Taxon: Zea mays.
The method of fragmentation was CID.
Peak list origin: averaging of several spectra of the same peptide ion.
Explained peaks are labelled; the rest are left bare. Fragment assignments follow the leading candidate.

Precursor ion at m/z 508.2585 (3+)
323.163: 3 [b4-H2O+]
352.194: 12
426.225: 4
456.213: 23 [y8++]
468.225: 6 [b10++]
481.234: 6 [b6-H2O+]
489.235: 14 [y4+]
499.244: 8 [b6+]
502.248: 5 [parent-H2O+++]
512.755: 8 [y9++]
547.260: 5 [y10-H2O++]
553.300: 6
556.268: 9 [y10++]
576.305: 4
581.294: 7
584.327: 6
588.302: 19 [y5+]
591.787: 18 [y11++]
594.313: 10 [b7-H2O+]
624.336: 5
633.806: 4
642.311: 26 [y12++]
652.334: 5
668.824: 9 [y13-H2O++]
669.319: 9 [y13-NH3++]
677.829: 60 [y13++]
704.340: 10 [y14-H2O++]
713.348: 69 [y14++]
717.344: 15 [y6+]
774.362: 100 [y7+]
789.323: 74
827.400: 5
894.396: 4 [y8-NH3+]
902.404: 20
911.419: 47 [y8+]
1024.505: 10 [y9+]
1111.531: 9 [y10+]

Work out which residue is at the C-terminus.
Residue: arginine (R).

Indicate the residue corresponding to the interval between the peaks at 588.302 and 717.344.
The step is 129.042; glutamate (E) has residue mass 129.043 and matches it.

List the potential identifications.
{"PAATASLHGEVQADR": "almost certain, 99%"}

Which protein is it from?
DIMBOA UDP-glucosyltransferase BX8 (Bx8, Q8W2B7), residues 247 to 261.